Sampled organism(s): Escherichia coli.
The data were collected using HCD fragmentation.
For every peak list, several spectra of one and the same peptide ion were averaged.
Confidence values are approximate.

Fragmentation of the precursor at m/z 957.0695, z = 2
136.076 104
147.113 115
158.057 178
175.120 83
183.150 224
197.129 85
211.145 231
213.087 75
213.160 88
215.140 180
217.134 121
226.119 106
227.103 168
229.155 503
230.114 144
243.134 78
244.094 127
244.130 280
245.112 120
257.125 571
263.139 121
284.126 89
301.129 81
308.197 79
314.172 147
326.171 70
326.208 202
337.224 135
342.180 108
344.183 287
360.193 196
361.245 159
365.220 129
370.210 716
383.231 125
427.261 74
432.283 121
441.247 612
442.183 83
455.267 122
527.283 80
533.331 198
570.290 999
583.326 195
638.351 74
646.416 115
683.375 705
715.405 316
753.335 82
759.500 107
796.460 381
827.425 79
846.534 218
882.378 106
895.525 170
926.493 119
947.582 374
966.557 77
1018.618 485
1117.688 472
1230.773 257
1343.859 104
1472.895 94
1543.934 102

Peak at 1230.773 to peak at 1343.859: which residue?
The match is leucine or isoleucine (L/I): gap 113.086, residue mass 113.084.

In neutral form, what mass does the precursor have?
The m/z less the proton mass (1.00728), all multiplied by 2, is 1912.124 Da.

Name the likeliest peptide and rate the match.
[Carbamyl]-NVLAELLVATSLLTATLK
ID confidence: confident, 99%
Competing matches: none in contention

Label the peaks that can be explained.
570.290,b5
370.210,b3
683.375,b6
441.247,b4
257.125,b2
1018.618,y10
1117.688,y11
796.460,b7
947.582,y9
1230.773,y12
846.534,y8
533.331,y5
215.140,internal LT
158.057,b1
895.525,b8
361.245,y3
314.172,internal LAE
432.283,y4
147.113,y1
646.416,y6
759.500,y7
1343.859,y13
1543.934,y15
1472.895,y14
213.160,internal VL
197.129,internal LT-H2O
243.134,internal EL
966.557,b9
427.261,internal LAEL

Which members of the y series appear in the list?
y1, y3, y4, y5, y6, y7, y8, y9, y10, y11, y12, y13, y14 and y15.